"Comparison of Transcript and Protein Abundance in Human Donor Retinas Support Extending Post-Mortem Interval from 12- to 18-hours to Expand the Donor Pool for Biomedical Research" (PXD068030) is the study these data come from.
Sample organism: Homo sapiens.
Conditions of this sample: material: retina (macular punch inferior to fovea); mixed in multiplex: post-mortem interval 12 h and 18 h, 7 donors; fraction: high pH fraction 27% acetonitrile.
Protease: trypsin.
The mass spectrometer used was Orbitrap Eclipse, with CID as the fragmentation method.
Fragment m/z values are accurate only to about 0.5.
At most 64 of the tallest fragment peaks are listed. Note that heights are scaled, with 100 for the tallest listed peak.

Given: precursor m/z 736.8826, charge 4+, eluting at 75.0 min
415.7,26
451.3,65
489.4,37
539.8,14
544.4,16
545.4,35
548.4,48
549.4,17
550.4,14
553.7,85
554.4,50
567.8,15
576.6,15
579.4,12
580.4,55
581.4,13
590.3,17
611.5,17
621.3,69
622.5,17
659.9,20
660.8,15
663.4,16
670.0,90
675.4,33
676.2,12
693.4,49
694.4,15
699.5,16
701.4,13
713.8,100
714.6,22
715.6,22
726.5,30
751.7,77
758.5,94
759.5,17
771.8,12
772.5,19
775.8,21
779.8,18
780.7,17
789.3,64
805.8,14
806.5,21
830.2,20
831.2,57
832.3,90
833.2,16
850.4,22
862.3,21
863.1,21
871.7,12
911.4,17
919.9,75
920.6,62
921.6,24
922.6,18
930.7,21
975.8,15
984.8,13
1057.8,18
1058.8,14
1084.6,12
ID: [TMTpro]-VAMSHFEPN[Deamidated]EYIHYDLLEK[TMTpro] (90%)
Chemical formula: C123[13C]14H204N26[15N]4O39S
Monoisotopic mass: 2943.4974 Da
Mass error: +1.3 ppm
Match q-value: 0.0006
Protein's organism: Homo sapiens
Precursor neutral mass: 2943.501 Da
Residues the ladder does not order: V1-H5, E10-I12
Marked peaks: 415.7 [b5++], 451.3 [y1], 489.4 [b6++], 580.4 [y2], 581.4 [y2 13C], 611.5 [y7++], 621.3 [b13+++], 659.9 [b9++], 675.4 [b4-H2O or b14+++], 693.4 [y3 or b4], 713.8 [b15+++], 751.7 [y15+++ or b16+++], 789.3 [b17+++], 806.5 [y4], 832.3 [b18+++], 871.7 [y11++], 919.9 [y12++], 921.6 [y5], 922.6 [y5 13C], 984.8 [y13++], 1084.6 [y6]